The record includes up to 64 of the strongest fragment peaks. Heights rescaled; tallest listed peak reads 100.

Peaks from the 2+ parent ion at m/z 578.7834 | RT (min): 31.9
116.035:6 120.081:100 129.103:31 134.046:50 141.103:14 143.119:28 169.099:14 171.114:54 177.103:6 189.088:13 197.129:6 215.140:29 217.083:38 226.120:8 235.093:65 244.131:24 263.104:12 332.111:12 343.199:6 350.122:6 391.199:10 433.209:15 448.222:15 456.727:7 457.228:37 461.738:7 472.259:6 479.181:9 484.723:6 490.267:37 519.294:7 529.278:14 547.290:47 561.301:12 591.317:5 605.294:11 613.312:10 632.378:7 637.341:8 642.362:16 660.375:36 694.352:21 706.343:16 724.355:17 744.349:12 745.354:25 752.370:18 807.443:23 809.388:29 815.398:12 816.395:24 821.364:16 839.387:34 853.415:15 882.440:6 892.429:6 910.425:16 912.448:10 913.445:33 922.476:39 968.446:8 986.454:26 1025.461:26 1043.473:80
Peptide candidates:
- LGFDKVFDTD, 99%
Monoisotopic mass: 1155.5448 Da
Intensity explained: 63%
Bond coverage: 9 of 9
Source protein: NAD(P)-dependent iron-only hydrogenase catalytic subunit (SAMN02745219_01250, A0A1M6EME0)
Residues: 261-270
Measured neutral mass: 1155.552 Da
Specificity: one end was not made by the enzyme
Order not fixed by the main ion series: none
Assigned peaks:
- 116.035: y1-H2O
- 120.081: F immonium
- 134.046: y1
- 143.119: a2
- 171.114: b2
- 217.083: y2-H2O
- 235.093: y2
- 244.131: int DK
- 263.104: int FD
- 332.111: y3-H2O
- 343.199: int DKV
- 350.122: y3
- 391.199: int FDK
- 433.209: b4
- 448.222: int GFDK
- 461.738: b8(2+)
- 479.181: y4-H2O
- 484.723: y8-H2O(2+)
- 490.267: int FDKV
- 561.301: b5
- 632.378: a6
- 642.362: b6-H2O
- 660.375: b6
- 706.343: y6-H2O
- 724.355: y6
- 807.443: b7
- 821.364: y7-H2O
- 839.387: y7
- 922.476: b8
- 968.446: y8-H2O
- 986.454: y8
- 1025.461: y9-H2O
- 1043.473: y9

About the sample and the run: This sample is of Desulfofundulus sp. TPOSR origin. Recorded for this sample: strain: TPOSR (DSM 110707); genome: GCF_011393055.1; material: cells; treatment: methanol (20 mM) as electron donor; time: mid-exponential phase. Proteolytic enzyme: trypsin. Spectra from Orbitrap Exploris 480, fragmentation method HCD.